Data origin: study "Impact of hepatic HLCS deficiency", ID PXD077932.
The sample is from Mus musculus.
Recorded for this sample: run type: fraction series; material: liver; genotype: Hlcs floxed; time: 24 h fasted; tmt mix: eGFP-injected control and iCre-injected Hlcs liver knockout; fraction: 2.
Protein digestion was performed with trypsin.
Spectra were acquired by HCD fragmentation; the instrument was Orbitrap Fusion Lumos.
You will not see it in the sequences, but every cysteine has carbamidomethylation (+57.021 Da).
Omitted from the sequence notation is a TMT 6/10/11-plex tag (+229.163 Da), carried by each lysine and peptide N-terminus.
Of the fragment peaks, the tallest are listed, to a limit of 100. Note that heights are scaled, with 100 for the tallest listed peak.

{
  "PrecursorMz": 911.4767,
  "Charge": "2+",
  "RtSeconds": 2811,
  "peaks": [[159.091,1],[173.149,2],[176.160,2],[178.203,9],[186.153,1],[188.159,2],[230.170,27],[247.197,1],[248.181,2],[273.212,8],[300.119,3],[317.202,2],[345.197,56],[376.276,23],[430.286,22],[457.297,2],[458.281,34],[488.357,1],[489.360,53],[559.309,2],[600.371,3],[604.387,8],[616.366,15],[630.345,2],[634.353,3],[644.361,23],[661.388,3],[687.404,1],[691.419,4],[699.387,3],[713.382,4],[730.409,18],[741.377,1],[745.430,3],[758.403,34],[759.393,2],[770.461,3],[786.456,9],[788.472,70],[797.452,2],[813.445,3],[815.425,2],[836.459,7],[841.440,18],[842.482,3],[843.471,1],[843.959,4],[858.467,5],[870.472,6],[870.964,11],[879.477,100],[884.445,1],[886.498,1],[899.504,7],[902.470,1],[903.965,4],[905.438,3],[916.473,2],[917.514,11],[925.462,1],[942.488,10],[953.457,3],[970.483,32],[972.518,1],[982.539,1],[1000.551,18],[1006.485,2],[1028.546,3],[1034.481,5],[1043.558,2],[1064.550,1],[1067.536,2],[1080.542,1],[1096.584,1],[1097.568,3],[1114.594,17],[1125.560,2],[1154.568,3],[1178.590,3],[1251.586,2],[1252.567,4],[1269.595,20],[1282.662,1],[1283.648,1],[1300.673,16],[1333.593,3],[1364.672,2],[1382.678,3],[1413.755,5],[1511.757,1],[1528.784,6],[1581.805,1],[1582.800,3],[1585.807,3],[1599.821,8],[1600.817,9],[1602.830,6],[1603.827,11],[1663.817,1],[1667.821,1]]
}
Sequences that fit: {"DIWNM[Oxidation]EPSDLK": "confident"}
Modified residues: oxidation on M5
Calculated mass: 1820.9384 Da
Share of listed intensity explained: 76%
Cleavages seen: 10 of 10
Protein match: Glycogen phosphorylase, liver form (Pygl, Q9ET01)
Location: 824-834
Neutral mass: 1820.939 Da
Residues the ladder does not order: none
Peak annotations:
159.09 immonium W
230.17 tag ion
300.12 int. PSD
317.20 a1
345.20 b1
376.28 y1
430.29 a2
458.28 b2
489.36 y2
604.39 y3
616.37 a3
644.36 b3
691.42 y4
730.41 a4
741.38 b4-NH3
758.40 b4
770.46 y5-H2O
788.47 y5
841.44 b5-CH4SO
879.48 parent-CH4SO++
899.50 y6-H2O
902.47 parent-H2O++
905.44 b5
917.51 y6
970.48 b6-CH4SO
1000.55 y7-CH4SO
1006.49 a6
1034.48 b6
1064.55 y7
1067.54 b7-CH4SO
1114.59 y8-CH4SO
1154.57 b8-CH4SO
1178.59 y8
1269.60 b9-CH4SO
1300.67 y9-CH4SO
1333.59 b9
1364.67 y9
1382.68 b10-CH4SO
1413.76 y10-CH4SO